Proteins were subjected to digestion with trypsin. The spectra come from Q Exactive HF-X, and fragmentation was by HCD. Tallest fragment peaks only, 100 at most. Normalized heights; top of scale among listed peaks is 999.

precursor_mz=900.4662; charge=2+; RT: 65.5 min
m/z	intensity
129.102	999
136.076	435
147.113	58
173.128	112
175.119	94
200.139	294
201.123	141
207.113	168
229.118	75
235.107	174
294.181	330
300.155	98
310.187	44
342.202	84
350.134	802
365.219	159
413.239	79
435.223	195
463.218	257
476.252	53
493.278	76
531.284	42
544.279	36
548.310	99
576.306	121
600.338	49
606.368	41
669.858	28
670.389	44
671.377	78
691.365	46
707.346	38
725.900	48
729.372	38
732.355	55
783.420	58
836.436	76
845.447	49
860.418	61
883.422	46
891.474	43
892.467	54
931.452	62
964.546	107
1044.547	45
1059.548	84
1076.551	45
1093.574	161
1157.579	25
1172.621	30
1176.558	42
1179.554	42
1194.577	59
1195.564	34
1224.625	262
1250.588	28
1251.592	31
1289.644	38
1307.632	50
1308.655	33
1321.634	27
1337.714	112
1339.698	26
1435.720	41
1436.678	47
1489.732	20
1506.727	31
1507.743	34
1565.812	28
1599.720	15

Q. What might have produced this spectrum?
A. YADLLMEKETLQAKF, very high, 99%

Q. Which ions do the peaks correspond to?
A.
ion	m/z
Imm-Y	136.076
AK internal	200.139
DL-CO internal	201.123
a2	207.113
DL internal	229.118
b2	235.107
y2	294.181
ADL internal	300.155
DLL internal	342.202
b3	350.134
y3	365.219
ADLL internal	413.239
a4	435.223
b4	463.218
y4-NH3	476.252
y4	493.278
a5	548.310
b5	576.306
y5	606.368
b6	707.346
y12²⁺	725.900
y13²⁺	783.420
y7	836.436
precursor-H2O²⁺	891.474
y8	964.546
y9-NH3	1076.551
y9	1093.574
b10-H2O	1176.558
b10	1194.577
y10	1224.625
b11-H2O	1289.644
b11	1307.632
y11	1337.714
b12	1435.720
b13-NH3	1489.732
b13	1506.727
b13+i	1507.743
y13	1565.812

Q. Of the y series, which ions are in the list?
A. y2, y3, y4, y5, y7, y8, y9, y10, y11, y12 and y13.